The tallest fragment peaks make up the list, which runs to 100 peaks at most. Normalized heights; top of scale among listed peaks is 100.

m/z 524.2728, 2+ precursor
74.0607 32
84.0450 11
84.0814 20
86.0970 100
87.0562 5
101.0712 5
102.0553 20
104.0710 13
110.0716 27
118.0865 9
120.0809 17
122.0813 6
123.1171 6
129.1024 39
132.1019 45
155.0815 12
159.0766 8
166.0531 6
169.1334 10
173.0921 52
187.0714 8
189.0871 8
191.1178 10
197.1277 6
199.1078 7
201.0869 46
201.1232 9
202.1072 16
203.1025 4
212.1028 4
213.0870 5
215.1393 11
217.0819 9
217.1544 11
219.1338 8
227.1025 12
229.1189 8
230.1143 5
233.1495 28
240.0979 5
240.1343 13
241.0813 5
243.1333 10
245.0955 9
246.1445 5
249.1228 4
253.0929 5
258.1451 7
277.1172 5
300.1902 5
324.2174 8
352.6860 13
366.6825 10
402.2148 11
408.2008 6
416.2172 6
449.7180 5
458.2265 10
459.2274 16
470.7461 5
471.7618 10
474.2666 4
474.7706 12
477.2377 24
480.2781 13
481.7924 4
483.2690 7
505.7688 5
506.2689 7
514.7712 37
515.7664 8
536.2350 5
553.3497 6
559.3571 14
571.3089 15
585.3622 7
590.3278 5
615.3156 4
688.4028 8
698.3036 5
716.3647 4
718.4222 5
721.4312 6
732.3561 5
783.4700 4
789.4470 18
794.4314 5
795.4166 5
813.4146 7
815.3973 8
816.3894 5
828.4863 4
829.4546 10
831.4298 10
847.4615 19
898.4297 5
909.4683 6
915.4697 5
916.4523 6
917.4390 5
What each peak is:
132.1019,y1+
233.1495,y2+
477.2377,y4+
590.3278,y5+
718.4222,y6+
847.4615,y7+
201.0869,b2+
458.2265,b4+
571.3089,b5+
815.3973,b7+
408.2008,b7++
916.4523,b8+
215.1393,y2-H2O+
459.2274,y4-H2O+
829.4546,y7-H2O+
898.4297,b8-H2O+
449.7180,b8-H2O++
173.0921,a2+
74.0607,Imm-T
84.0450,Imm-E-H2O
84.0814,Imm-K-NH3
86.0970,Imm-L/I
102.0553,Imm-E
ID: AEEKLPM(+15.99)TL
Confidence: very high
Other possibilities: none
Modified residues: oxidation on M7 | Calculated monoisotopic mass: 1046.5318 Da | Share of listed intensity explained: 43% | Bonds covered: 6 of 8 | Protein match: Pre-mRNA-splicing factor 18 (PRPF18, Q99633) | Protein positions: 71-79 | Neutral mass: 1046.531 Da | Residues whose order the peaks leave open: A1-E2, P6-M7

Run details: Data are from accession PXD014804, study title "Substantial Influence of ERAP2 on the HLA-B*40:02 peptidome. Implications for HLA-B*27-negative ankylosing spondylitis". This one is from Homo sapiens. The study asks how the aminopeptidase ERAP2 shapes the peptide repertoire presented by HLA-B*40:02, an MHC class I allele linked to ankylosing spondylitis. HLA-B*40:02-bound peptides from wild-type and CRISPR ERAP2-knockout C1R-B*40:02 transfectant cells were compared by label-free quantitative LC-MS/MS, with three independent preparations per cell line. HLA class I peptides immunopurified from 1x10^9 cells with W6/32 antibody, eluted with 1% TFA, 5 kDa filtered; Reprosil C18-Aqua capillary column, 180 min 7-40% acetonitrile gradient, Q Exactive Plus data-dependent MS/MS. Sample details: strain: HMy2.C1R transfected with HLA-B*40:02; material: B lymphoblastoid cells; extract: HLA class I-bound peptides (W6/32 immunoaffinity, acid elution). Enzyme: none (no digestion step). MS2 fragmentation method: HCD.